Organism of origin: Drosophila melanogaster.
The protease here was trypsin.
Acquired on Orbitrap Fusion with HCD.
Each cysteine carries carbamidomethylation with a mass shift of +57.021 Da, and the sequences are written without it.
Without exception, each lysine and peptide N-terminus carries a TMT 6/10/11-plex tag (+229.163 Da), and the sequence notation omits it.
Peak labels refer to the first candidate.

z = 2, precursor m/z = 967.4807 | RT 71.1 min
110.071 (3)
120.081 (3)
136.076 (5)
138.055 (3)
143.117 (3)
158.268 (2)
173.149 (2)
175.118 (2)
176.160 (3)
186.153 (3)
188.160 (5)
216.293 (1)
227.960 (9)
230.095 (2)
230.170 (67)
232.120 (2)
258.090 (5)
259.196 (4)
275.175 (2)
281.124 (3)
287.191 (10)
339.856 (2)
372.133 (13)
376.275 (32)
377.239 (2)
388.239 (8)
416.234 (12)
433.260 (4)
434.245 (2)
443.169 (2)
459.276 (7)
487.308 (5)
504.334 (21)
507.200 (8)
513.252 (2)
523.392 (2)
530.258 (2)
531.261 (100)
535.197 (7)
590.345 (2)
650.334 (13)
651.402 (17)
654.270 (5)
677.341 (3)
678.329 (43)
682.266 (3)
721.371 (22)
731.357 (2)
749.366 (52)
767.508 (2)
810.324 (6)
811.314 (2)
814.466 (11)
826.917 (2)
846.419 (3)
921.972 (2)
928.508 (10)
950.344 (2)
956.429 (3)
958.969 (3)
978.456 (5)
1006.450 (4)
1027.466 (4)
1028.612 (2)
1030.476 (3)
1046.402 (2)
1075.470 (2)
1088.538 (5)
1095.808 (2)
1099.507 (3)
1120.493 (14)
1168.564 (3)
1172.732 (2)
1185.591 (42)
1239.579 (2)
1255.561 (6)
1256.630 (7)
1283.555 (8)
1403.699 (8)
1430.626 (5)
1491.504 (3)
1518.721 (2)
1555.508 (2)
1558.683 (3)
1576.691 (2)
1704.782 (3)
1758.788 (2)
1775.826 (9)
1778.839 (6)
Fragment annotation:
* 120.081 = F immonium
* 136.076 = Y immonium
* 230.095 = internal-PC-28
* 230.170 = whole tag
* 258.090 = internal-PC
* 259.196 = a1
* 287.191 = b1
* 372.133 = internal-PCN
* 376.275 = y1
* 388.239 = a2
* 416.234 = b2
* 443.169 = internal-APCN
* 487.308 = y2-17
* 504.334 = y2
* 513.252 = b3-18
* 531.261 = b3
* 535.197 = internal-PCNY
* 650.334 = a4
* 651.402 = y3
* 678.329 = b4
* 682.266 = internal-PCNYF
* 721.371 = a5
* 731.357 = b5-18
* 749.366 = b5
* 810.324 = internal-PCNYFQ
* 814.466 = y4
* 846.419 = b6
* 928.508 = y5
* 958.969 = p-17^2+
* 978.456 = a7
* 1006.450 = b7
* 1088.538 = y6
* 1120.493 = b8
* 1168.564 = y7-17
* 1185.591 = y7
* 1255.561 = a9
* 1256.630 = y8
* 1283.555 = b9
* 1403.699 = y9
* 1430.626 = b10
* 1518.721 = y10
* 1558.683 = b11
Match: GEDFAPCNYFQK [almost certain]
Modifications: only the fixed ones; Chemical formula: C82[13C]8H130N18[15N]2O25S; Theoretical neutral mass: 1932.9446 Da; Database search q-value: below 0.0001; Precursor neutral mass: 1932.947 Da; Residues the ladder does not order: none